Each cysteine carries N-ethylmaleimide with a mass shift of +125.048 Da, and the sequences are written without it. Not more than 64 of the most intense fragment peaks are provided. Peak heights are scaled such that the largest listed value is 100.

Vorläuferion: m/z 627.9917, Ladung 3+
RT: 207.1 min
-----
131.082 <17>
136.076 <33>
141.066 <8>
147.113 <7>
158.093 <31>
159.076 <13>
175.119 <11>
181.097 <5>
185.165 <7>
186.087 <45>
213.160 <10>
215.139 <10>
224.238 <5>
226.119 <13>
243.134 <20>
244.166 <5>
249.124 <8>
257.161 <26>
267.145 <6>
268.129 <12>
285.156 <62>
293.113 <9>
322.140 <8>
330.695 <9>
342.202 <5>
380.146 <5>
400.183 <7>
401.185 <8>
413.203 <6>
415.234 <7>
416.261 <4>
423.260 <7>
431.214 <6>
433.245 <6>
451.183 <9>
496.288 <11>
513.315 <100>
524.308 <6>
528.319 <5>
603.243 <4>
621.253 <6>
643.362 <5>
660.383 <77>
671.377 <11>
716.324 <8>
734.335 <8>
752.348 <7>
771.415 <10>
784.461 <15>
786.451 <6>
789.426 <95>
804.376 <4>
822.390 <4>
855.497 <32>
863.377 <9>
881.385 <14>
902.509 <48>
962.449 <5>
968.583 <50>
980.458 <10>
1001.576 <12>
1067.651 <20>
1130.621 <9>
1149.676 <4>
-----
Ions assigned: a2 at 131.08 | immonium Y at 136.08 | b2-H2O at 141.07 | y1-NH3 at 158.09 | b2 at 159.08 | y1 at 175.12 | internal VL-CO at 185.17 | internal VL at 213.16 | internal TL at 215.14 | internal PQ at 226.12 | internal LE at 243.13 | y4++ at 257.16 | internal YE at 293.11 | b3 at 322.14 | y5++ at 330.70 | internal LEV at 342.20 | internal YES at 380.15 | y3 at 416.26 | internal ESTL at 431.21 | b4 at 451.18 | y4-NH3 at 496.29 | y4 at 513.32 | b6-H2O at 621.25 | y5-NH3 at 643.36 | y5 at 660.38 | b7-H2O at 734.34 | b7 at 752.35 | y6-H2O at 771.42 | y6 at 789.43 | b8-H2O at 863.38 | b8 at 881.39 | y7 at 902.51 | b9-H2O at 962.45 | b9 at 980.46 | y8 at 1001.58 | y9 at 1130.62
Match: SAYESTLEVLEFPQIR (confidence 99%)
Monoisotopic mass: 1880.9520 Da
Intensity explained: 65%
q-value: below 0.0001
Residues the ladder does not order: S1-A2, S5-L7, Q14-I15
Probably mixed in: NAVLAIFTIYK/2 at m/z 626.87, with y1 at 147.11 | b2 at 186.09 | b3 at 285.16 | y3 at 423.26 | y4 at 524.31 | y5 at 671.38 | y6 at 784.46 | y7 at 855.50 | y8 at 968.58 | y9 at 1067.65

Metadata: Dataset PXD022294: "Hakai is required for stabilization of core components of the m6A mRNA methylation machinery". Species: Drosophila melanogaster. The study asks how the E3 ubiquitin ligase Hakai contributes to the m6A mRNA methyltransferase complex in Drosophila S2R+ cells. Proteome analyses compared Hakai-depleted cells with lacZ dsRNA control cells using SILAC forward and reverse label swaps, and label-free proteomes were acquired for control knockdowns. Enzyme: trypsin. Spectra were acquired by HCD fragmentation; the instrument was Q Exactive Plus.